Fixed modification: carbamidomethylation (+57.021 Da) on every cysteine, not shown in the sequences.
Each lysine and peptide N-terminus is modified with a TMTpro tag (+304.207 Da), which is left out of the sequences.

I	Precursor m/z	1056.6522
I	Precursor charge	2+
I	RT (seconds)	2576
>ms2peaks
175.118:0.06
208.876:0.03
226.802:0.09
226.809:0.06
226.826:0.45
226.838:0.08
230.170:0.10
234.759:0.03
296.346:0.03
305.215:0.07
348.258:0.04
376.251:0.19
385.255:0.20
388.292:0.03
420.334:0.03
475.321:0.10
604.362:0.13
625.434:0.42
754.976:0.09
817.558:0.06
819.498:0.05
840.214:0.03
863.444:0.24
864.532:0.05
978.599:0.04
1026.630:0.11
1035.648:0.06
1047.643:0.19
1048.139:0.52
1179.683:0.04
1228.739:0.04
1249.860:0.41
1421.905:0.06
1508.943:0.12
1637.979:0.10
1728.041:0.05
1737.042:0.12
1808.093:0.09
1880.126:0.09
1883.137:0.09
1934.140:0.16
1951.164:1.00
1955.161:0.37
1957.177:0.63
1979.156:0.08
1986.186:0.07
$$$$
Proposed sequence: AVESGDKKPLR (very strong, 99%)
PTMs: only the fixed ones
Elemental formula: C75[13C]21H165N19[15N]6O26
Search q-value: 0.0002
Order not shown by the fragments: G5-D6, P9-L10
Labelled peaks:
175.118	y1+
305.215	cleaved tag
348.258	a1+
376.251	b1+
385.255	y3+
475.321	b2+
604.362	b3+
625.434	y5++
754.976	y8++
817.558	y4+
819.498	y9++
863.444	b6+
864.532	b8++
1047.643	parent-H2O++
1048.139	parent-NH3++
1249.860	y5+
1421.905	y7+
1508.943	y8+
1637.979	y9+
1728.041	b8+
1737.042	y10+
1808.093	b9-NH3+

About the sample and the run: The peptides result from digestion with trypsin. Instrument | Orbitrap Fusion Lumos.